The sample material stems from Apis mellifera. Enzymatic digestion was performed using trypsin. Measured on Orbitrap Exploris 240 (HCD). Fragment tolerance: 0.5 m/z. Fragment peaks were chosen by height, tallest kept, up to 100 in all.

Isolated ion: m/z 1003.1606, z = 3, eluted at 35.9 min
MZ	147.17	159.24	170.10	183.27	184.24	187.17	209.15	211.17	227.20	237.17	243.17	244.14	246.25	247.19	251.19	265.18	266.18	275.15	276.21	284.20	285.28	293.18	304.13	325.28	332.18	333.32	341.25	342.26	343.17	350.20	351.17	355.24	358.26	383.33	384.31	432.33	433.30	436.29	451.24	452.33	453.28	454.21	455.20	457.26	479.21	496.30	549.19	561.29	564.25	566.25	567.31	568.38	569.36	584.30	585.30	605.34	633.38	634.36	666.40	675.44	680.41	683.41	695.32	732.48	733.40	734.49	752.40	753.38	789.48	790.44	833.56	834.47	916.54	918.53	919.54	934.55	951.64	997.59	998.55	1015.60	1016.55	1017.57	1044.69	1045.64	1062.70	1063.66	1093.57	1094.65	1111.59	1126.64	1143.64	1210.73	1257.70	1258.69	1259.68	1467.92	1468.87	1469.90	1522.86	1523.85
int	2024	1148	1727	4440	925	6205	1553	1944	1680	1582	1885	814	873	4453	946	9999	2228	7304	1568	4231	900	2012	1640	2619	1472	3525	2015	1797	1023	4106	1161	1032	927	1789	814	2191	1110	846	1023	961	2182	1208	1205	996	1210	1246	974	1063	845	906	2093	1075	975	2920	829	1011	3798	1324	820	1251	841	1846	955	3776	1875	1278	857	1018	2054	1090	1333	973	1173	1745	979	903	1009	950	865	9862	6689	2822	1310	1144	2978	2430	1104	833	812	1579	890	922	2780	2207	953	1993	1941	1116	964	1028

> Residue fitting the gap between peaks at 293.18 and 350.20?
Observed 57.02, residue mass 57.02, matched to glycine (G).

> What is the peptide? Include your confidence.
EYGEPADVLHVTTQPINQPENNEVSVK (99%)

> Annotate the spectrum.
265.18: a2 | 1015.60: y9 | 275.15: b2-18 | 1016.55: y9 isotope | 350.20: b3 | 333.32: y3 | 1257.70: y11 | 1258.69: y11 isotope | 432.33: y4 | 789.48: y7 | 147.17: y1 | 293.18: b2 | 1467.92: y13 | 1468.87: y13 isotope | 918.53: y8 | 1126.64: y10-17 | 332.18: b3-18 | 675.44: y6 | 479.21: b4 | 351.17: b3 isotope | 1093.57: b10-18 | 790.44: y7 isotope | 561.29: y5 | 451.24: a4 | 919.54: y8 isotope | 1210.73: b11 | 1143.64: y10 | 246.25: y2 | 1094.65: b10-18 isotope | 1111.59: b10

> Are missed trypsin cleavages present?
None.

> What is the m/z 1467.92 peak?
Ion: y13. m/z: 1467.92. Corresponds to the last 13 residues (PINQPENNEVSVK), charge 1+.

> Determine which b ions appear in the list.
b2, b3, b4, b10 and b11.

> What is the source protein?
Enoyl-[acyl-carrier-protein] reductase, mitochondrial (LOC411662, A0A7M7R813), residues 42 to 68.